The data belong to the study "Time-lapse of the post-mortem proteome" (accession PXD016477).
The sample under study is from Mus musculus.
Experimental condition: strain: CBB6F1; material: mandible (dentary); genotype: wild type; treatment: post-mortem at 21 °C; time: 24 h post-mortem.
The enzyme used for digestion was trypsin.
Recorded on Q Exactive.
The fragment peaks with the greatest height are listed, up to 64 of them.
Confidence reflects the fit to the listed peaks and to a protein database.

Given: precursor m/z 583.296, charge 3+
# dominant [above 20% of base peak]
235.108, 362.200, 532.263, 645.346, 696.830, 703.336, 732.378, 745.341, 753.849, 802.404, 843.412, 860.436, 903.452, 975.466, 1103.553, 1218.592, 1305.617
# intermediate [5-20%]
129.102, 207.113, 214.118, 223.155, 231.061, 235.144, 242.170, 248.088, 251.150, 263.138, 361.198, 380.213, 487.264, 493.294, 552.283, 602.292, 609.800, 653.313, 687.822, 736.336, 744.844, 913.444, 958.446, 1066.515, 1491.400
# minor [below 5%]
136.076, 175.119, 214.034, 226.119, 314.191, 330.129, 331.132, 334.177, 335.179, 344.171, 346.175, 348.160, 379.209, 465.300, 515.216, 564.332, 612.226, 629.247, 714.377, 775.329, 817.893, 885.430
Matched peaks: 175.119 (y1 +R), 361.198 (y2 +W), 532.263 (y4 +GN), 645.346 (y5 +L), 732.378 (y6 +S), 860.436 (y7 +Q), 975.466 (y8 +D), 552.283 (y9++ +K), 1218.592 (y10 +D), 609.800 (y10++), 1305.617 (y11 +S), 653.313 (y11++), 696.830 (y12++ +S), 753.849 (y13++ +N), 817.893 (y14++ +K), 344.171 (y2-NH3), 843.412 (y7-NH3), 687.822 (y12-H2O++), 744.844 (y13-H2O++), 745.341 (y13-NH3++)
ID: LKNSSDKDQSLGNWR
Est. probability: 99%
Alternative assignments: nothing close
Formula: C73H118N24O26
Calculated mass: 1746.8649 Da
Matched intensity: 52%
Bonds covered: 13 of 14
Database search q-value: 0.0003
Source protein: Lamin-B2 (Lmnb2, P21619)
Organism: Mus musculus
Measured neutral mass: 1746.866 Da
Stretches of unproven order: G12-N13